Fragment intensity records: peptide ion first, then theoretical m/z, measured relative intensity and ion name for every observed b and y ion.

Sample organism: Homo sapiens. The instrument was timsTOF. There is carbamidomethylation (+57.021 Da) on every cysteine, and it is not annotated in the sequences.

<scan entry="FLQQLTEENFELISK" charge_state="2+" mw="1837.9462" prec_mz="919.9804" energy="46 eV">
<MZ>347.229 389.218 460.313 517.277 630.361 731.409 736.424 850.467 979.509 989.494 1108.552 1209.600 1322.684 1450.742</MZ>
<RelativeIntensity>96 100 78 42 52 33 25 63 8 48 9 48 36 62</RelativeIntensity>
<label>"y3+" "b3+" "y4+" "b4+" "b5+" "b6+" "y6+" "y7+" "y8+" "b8+" "y9+" "y10+" "y11+" "y12+"</label>
</scan>

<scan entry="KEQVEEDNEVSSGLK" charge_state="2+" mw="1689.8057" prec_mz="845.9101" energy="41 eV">
<MZ>317.218 386.203 404.250 485.272 590.351 614.314 719.393 743.357 833.436 858.384 948.463 972.427 1077.506 1101.469 1200.538 1206.548 1287.570</MZ>
<RelativeIntensity>36 96 66 80 52 20 100 77 46 42 62 45 65 76 37 30 40</RelativeIntensity>
<label>"y3+" "b3+" "y4+" "b4+" "y6+" "b5+" "y7+" "b6+" "y8+" "b7+" "y9+" "b8+" "y10+" "b9+" "b10+" "y11+" "b11+"</label>
</scan>

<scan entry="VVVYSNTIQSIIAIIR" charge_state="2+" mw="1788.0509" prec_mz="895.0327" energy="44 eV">
<MZ>288.203 298.213 401.287 461.276 472.324 548.308 585.408 698.492 763.398 785.524 876.483 913.583 1026.667 1091.573 1127.715 1241.758 1328.790 1491.853</MZ>
<RelativeIntensity>46 37 77 40 100 58 40 26 27 50 39 36 21 36 44 29 34 15</RelativeIntensity>
<label>"y2+" "b3+" "y3+" "b4+" "y4+" "b5+" "y5+" "y6+" "b7+" "y7+" "b8+" "y8+" "y9+" "b10+" "y10+" "y11+" "y12+" "y13+"</label>
</scan>

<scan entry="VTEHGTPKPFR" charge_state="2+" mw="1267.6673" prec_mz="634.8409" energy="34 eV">
<MZ>419.240 625.294 644.388 745.436 802.457 850.442 939.516</MZ>
<RelativeIntensity>57 100 36 16 43 67 43</RelativeIntensity>
<label>"y3+" "b6+" "y5+" "y6+" "y7+" "b8+" "y8+"</label>
</scan>

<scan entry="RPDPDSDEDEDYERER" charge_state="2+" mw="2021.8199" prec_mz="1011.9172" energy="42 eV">
<MZ>254.161 369.188 581.268 783.327 912.369 996.438 1027.396 1240.508</MZ>
<RelativeIntensity>37 100 31 18 30 21 26 46</RelativeIntensity>
<label>"b2+" "b3+" "b5+" "b7+" "b8+" "y7+" "b9+" "y9+"</label>
</scan>

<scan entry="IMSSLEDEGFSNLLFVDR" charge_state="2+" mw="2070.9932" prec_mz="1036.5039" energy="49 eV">
<MZ>389.214 419.196 532.280 536.283 649.367 762.451 776.349 876.494 905.392 962.414 963.526 1110.594 1167.616 1296.658 1310.557 1411.685 1540.728</MZ>
<RelativeIntensity>42 92 7 100 16 35 38 15 26 53 34 20 40 35 47 44 35</RelativeIntensity>
<label>"y3+" "b4+" "b5+" "y4+" "y5+" "y6+" "b7+" "y7+" "b8+" "b9+" "y8+" "y9+" "y10+" "y11+" "b12+" "y12+" "y13+"</label>
</scan>

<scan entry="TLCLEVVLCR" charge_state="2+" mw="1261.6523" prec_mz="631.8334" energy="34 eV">
<MZ>215.139 335.150 375.170 448.234 488.254 547.302 617.296 646.370 775.413 888.497 1048.528 1088.548 1161.612</MZ>
<RelativeIntensity>48 30 70 34 31 100 25 36 80 92 67 12 5</RelativeIntensity>
<label>"b2+" "y2+" "b3+" "y3+" "b4+" "y4+" "b5+" "y5+" "y6+" "y7+" "y8+" "b9+" "y9+"</label>
</scan>

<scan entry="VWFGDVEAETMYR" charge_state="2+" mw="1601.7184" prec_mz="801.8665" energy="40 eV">
<MZ>286.155 433.223 490.245 570.270 605.272 699.313 704.340 770.350 833.383 899.393 998.461 1113.488 1170.510 1317.578 1503.657</MZ>
<RelativeIntensity>17 100 37 74 50 43 22 84 9 66 73 18 54 89 43</RelativeIntensity>
<label>"b2+" "b3+" "b4+" "y4+" "b5+" "y5+" "b6+" "y6+" "b7+" "y7+" "y8+" "y9+" "y10+" "y11+" "y12+"</label>
</scan>

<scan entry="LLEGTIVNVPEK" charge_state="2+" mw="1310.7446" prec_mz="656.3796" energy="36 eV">
<MZ>373.208 472.277 514.287 586.320 685.388 798.472 899.520 956.541 1085.584</MZ>
<RelativeIntensity>67 100 35 19 65 20 42 9 95</RelativeIntensity>
<label>"y3+" "y4+" "b5+" "y5+" "y6+" "y7+" "y8+" "y9+" "y10+"</label>
</scan>

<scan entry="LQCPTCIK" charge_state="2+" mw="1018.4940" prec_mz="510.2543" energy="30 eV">
<MZ>242.150 402.181 420.228 521.275 618.328 778.359 906.417</MZ>
<RelativeIntensity>27 19 26 32 100 76 24</RelativeIntensity>
<label>"b2+" "b3+" "y3+" "y4+" "y5+" "y6+" "y7+"</label>
</scan>

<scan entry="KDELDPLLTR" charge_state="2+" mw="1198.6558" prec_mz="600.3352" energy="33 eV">
<MZ>373.172 486.256 502.335 599.388 601.283 714.414 827.499 924.504 956.541 1071.568</MZ>
<RelativeIntensity>35 38 21 100 49 38 34 25 21 36</RelativeIntensity>
<label>"b3+" "b4+" "y4+" "y5+" "b5+" "y6+" "y7+" "b8+" "y8+" "y9+"</label>
</scan>

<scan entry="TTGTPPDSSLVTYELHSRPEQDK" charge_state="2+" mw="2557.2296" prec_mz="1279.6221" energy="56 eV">
<MZ>458.225 670.304 859.427 957.452 1056.521 1157.568</MZ>
<RelativeIntensity>92 22 91 100 30 82</RelativeIntensity>
<label>"b5+" "b7+" "y7+" "b10+" "b11+" "b12+"</label>
</scan>

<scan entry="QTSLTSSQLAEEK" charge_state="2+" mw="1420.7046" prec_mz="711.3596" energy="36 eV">
<MZ>276.155 405.198 430.230 476.235 531.277 589.319 717.378 804.410 833.400 891.442 992.490 1105.573 1293.653</MZ>
<RelativeIntensity>14 59 28 100 66 19 90 54 9 75 28 14 34</RelativeIntensity>
<label>"y2+" "y3+" "b4+" "y4+" "b5+" "y5+" "y6+" "y7+" "b8+" "y8+" "y9+" "y10+" "y12+"</label>
</scan>